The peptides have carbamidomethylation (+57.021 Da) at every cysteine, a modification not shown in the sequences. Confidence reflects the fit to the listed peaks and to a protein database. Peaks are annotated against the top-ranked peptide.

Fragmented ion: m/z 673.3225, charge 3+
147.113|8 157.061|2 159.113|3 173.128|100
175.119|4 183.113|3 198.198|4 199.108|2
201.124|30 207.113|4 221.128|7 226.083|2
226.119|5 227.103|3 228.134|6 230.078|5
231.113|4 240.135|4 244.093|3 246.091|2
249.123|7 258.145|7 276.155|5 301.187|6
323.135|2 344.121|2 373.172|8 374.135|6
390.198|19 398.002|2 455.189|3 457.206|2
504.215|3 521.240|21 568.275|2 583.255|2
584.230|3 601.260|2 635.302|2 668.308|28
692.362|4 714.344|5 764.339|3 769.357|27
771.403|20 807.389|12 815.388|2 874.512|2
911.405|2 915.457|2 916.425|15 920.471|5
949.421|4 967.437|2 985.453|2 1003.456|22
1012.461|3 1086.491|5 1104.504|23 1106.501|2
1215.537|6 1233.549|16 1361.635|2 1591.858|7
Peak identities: a2 = 173.128 | b2 = 201.124 | y5 = 668.308 | y6 = 769.357 | y9 = 1104.504 | y8 = 1003.456 | y4 = 521.240 | y3 = 390.198 | y10 = 1233.549 | y7 = 916.425 | y3-17 = 373.172 | y1 = 147.113 | int FT = 249.123 | int FT-28 = 221.128 | y2-18 = 258.145 | int LN = 228.134 | y10-18 = 1215.537 | y9-18 = 1086.491 | y2 = 276.155 | int ND = 230.078 | int FT-18 = 231.113 | int NE = 244.093 | b2-18 = 183.113 | y4-17 = 504.215 | int LNDN = 457.206 | y11 = 1361.635 | y8-18 = 985.453 | int NE-18 = 226.083 | int MN = 246.091 | int NDN = 344.121
Interpretation: SLLNDNKETSFTFMNEK, confident, 99%
Molecular formula: C87H136N22O31S | Monoisotopic mass: 2016.9463 Da | Cleavages seen: 12 of 16 | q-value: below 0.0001 | Protein: Putative profilin splice variant 4 (PFN1, G4VTE3) | Residues: 51-67 | Taxon: Schistosoma mansoni | Precursor neutral mass: 2016.946 Da

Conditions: The biological source of the sample is Schistosoma mansoni. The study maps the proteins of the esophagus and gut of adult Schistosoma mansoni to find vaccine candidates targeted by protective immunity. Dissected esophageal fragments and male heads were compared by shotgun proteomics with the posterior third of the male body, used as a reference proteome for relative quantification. The sample: material: esophageal fragment; time: adult, 45 days after mouse infection. Proteolysis was carried out with trypsin.